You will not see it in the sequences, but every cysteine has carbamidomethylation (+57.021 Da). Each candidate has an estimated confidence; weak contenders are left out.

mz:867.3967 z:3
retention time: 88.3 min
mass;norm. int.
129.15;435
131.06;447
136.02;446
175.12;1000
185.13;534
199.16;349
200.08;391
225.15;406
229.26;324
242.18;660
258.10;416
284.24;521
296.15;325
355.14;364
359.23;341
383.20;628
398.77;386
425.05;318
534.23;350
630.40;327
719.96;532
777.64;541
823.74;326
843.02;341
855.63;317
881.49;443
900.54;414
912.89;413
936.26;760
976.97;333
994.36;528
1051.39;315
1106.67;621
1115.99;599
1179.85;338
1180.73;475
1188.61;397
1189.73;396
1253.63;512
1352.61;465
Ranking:
* IQEEDDAMDDLHGHLFTVLMDR (confident)
Chemical formula: C110H170N30O39S2; Calculated mass: 2599.1683 Da; Cleavages seen: 11 of 21; Protein match: Phosphate-specific transport system accessory protein PhoU (phoU, A0R4B7); Species: Mycolicibacterium smegmatis; Observed mass: 2599.168 Da
What each peak is: y(1) (175.12), y(4) (534.23), y(7) (881.49), y(10) (1188.61), y(12)(2+) (719.96), y(13)(2+) (777.64), y(15)(2+) (900.54), y(16)(2+) (936.26), y(18)(2+) (1051.39), y(19)(2+) (1115.99), y(20)(2+) (1179.85), b(2) (242.18), b(2)-NH3 (225.15)

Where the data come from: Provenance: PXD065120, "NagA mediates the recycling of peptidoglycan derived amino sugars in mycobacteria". Sample organism: Mycolicibacterium smegmatis. Experimental condition: material: whole cells; medium: Middlebrook 7H9; time: mid-exponential phase (OD600 0.8); genotype: wild type. The digesting enzyme was trypsin. Measurements were performed with Orbitrap Fusion as the instrument. Fragment tolerance: 0.5 m/z.